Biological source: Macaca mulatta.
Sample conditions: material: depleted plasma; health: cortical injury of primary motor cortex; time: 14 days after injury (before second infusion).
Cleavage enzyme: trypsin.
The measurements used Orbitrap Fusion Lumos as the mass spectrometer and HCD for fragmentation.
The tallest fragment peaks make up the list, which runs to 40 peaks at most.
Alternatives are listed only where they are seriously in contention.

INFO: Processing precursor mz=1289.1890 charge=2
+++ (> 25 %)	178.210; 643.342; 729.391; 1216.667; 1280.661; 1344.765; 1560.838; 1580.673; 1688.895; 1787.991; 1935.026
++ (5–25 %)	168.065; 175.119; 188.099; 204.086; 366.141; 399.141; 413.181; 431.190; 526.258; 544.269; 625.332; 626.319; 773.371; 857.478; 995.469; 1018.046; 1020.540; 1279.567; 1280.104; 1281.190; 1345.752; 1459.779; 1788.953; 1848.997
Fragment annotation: 175.119 = y1 +R, 729.391 = y6, 857.478 = y7 +K, 1020.540 = y8 +Y, 1216.667 = y10 +PV, 1344.765 = y11 +K, 1459.779 = y12 +D, 1560.838 = y13 +T, 1688.895 = y14 +Q, 1787.991 = y15 +V, 1935.026 = y16 +F, 431.190 = b4, 544.269 = b5 +L, 643.342 = b6 +V, 1848.997 = b16, 413.181 = b4-H2O, 526.258 = b5-H2O, 625.332 = b6-H2O, 626.319 = b6-NH3, 773.371 = b7-NH3, 188.099 = a2, 1280.661 = precursor-NH3 2+
Peptide call: NTQSLVFVQTDKPVYKPEQTVR
Confidence in the match: 99%
Molecular formula: C115H185N31O36 | Share of listed intensity explained: 68% | Cleavages seen: 13 of 21 | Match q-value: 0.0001 | Protein's organism: Macaca mulatta | Order taken from the database: N1-S4, P13-V14, P17-V21